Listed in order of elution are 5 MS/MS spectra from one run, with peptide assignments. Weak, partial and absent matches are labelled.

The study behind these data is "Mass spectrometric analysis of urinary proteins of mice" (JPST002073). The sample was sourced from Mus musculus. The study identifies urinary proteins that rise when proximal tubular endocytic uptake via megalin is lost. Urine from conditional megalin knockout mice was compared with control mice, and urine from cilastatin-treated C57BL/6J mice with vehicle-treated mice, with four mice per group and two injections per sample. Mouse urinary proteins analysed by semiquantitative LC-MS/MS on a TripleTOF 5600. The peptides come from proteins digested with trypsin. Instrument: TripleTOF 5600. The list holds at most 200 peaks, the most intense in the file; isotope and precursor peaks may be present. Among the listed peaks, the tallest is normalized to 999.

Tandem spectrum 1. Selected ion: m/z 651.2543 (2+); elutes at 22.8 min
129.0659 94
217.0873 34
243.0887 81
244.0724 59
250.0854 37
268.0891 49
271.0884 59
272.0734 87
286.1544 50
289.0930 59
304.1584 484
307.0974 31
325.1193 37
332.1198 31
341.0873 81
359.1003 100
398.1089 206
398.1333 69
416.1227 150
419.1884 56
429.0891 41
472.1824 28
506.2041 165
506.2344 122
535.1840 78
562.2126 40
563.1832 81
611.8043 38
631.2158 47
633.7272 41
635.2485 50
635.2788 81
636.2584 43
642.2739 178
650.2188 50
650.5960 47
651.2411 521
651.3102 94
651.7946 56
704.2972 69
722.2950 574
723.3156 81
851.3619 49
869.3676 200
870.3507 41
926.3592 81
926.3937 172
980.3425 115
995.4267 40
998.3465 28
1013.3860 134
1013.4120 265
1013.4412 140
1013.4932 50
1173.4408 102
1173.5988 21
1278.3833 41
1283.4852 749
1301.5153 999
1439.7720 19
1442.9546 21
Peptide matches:
- QC[Carbamidomethyl]SGFSESDER	0.99
Mods: carbamidomethylation on C2 | Organism: Mus musculus
Interpreted peaks: 271.0884 b2-H2O, 272.0734 b2-NH3, 286.1544 y2-H2O, 289.0930 b2, 304.1584 y2, 359.1003 b3-NH3, 416.1227 b4-NH3, 419.1884 y3, 562.2126 b5-H2O, 563.1832 b5-NH3, 635.2485 y5, 704.2972 y6-H2O, 722.2950 y6, 851.3619 y7-H2O, 869.3676 y7, 926.3937 y8, 980.3425 b9-H2O, 998.3465 b9, 1013.4120 y9, 1173.4408 y10

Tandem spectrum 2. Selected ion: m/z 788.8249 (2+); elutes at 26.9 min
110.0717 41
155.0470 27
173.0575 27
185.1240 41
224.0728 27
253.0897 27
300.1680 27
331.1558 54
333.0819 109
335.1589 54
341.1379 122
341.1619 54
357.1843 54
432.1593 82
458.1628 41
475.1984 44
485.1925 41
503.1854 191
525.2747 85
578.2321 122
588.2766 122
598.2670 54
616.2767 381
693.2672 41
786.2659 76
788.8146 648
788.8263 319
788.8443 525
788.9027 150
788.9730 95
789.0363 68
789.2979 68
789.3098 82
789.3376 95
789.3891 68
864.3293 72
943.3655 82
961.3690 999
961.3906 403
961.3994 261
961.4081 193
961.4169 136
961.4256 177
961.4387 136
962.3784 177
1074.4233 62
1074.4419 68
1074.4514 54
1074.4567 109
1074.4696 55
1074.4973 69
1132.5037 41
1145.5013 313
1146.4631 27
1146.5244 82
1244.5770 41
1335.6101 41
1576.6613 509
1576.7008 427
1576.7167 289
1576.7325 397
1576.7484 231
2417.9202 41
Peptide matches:
- GDC[Carbamidomethyl]VALPNGDGGEC[Carbamidomethyl]R	0.99
Mods: carbamidomethylation on C3 and carbamidomethylation on C14 | Organism: Mus musculus
Interpreted peaks: 155.0470 b2-H2O, 173.0575 b2, 333.0819 b3, 432.1593 b4, 475.1984 a5, 503.1854 b5, 578.2321 y5, 598.2670 b6-H2O, 616.2767 b6, 693.2672 y6, 788.8263 precursor^2, 864.3293 y8, 943.3655 y9-H2O, 961.3690 y9, 1074.4696 y10, 1145.5013 y11, 1244.5770 y12, 1576.6613 precursor

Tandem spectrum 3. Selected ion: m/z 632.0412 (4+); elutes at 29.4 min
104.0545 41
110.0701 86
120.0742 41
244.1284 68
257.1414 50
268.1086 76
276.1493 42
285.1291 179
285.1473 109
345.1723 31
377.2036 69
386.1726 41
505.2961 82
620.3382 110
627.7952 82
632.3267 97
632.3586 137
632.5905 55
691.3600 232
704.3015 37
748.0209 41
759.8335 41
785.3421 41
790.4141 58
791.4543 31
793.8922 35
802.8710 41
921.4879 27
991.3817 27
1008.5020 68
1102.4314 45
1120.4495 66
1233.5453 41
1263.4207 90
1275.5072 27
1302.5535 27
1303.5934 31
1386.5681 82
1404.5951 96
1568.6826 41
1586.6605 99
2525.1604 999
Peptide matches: none found

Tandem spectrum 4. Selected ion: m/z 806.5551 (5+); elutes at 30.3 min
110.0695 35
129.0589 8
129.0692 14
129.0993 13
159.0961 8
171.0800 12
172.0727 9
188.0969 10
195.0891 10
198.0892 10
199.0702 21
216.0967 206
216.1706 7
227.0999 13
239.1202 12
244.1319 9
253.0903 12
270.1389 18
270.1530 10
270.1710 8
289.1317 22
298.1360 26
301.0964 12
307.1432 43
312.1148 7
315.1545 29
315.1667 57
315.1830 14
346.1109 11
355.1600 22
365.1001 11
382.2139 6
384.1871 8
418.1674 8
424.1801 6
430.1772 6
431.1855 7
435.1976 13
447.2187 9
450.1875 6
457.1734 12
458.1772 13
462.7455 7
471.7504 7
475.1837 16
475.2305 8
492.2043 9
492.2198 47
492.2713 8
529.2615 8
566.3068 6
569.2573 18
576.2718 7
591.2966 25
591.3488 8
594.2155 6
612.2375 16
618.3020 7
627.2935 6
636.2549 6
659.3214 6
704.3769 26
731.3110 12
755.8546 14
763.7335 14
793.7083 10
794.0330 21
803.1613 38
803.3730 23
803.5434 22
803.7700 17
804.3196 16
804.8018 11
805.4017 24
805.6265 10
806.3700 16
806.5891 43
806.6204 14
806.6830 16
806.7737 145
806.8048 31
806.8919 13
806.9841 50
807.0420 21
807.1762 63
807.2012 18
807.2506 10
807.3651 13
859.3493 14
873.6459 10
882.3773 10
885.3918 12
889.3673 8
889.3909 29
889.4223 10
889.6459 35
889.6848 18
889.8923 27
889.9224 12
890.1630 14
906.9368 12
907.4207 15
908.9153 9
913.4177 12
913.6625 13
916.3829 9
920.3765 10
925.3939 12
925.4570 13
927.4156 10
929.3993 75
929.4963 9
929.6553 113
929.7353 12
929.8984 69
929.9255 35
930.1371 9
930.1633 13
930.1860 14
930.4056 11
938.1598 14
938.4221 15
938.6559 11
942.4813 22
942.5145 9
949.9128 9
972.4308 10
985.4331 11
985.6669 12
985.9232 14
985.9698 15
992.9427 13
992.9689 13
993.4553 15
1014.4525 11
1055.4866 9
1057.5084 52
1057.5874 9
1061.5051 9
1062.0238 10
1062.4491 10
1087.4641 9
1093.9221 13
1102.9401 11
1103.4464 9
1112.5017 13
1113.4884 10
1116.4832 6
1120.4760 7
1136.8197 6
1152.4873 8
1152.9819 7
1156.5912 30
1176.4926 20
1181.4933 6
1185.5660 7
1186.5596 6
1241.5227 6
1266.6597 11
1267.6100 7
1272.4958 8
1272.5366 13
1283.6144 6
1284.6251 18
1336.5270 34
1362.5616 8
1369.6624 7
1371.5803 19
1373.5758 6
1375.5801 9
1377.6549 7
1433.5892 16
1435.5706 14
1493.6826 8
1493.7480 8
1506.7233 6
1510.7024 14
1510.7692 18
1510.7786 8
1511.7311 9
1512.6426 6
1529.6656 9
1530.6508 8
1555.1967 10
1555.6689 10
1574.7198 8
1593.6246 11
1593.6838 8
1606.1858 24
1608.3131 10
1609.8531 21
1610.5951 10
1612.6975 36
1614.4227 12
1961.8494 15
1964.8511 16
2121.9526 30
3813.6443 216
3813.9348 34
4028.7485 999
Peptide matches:
- TNVC[Carbamidomethyl]GM[Oxidation]IQGTRDDADWAHGDSSQPEQVDHTLVGQC[Carbamidomethyl]K	0.90
Mods: carbamidomethylation on C4, oxidation on M6 and carbamidomethylation on C35 | Organism: Mus musculus
Interpreted peaks: 110.0695 imm H, 198.0892 b2-H2O, 199.0702 b2-NH3, 216.0967 b2, 289.1317 y2-H2O, 298.1360 b3-NH3, 307.1432 y2, 315.1667 b3, 355.1600 int QPE, 418.1674 y3-NH3, 435.1976 y3, 458.1772 b4-NH3, 462.7455 y8-H2O^2, 471.7504 y8^2, 492.2198 y4, 529.2615 y9^2, 569.2573 int PEQVD, 591.2966 y5, 704.3769 y6, 755.8546 y13^2, 793.7083 y21^3, 803.1613 precursor-NH3^5, 906.9368 y16^2, 913.4177 b9-CH4SO, 925.4570 y8-NH3, 942.4813 y8, 992.9427 y18^2, 1057.5084 y9, 1152.4873 b21^2, 1152.9819 b21^2 M+1, 1156.5912 y10, 1241.5227 b34^3, 1267.6100 y11-NH3, 1284.6251 y11, 1493.6826 y13-NH3, 1510.7024 y13, 1555.1967 y28^2, 1612.6975 b29^2, 2121.9526 y19, 3813.6443 y34, 4028.7485 precursor

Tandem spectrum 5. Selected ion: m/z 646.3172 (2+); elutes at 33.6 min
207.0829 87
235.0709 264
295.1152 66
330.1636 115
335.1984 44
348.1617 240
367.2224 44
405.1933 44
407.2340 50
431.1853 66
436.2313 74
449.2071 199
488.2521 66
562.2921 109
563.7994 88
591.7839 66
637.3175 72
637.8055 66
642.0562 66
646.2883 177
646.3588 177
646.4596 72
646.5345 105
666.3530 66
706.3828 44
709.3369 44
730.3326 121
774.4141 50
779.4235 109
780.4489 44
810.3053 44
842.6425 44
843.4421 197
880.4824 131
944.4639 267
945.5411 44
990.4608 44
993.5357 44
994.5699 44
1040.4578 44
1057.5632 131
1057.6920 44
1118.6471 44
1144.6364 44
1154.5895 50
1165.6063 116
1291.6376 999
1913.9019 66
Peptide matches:
- M[Oxidation]SLTLM[Oxidation]FTTSK	0.99
Mods: oxidation on M1 and oxidation on M6 | Organism: Mus musculus
Interpreted peaks: 207.0829 a2, 235.0709 b2, 335.1984 y3, 348.1617 b3, 449.2071 b4, 562.2921 b5, 563.7994 y10-H2O^2, 637.3175 precursor-H2O^2, 637.8055 precursor-NH3^2, 709.3369 b6, 730.3326 y6, 843.4421 y7, 880.4824 y8-CH4SO, 944.4639 y8, 1057.5632 y9, 1291.6376 precursor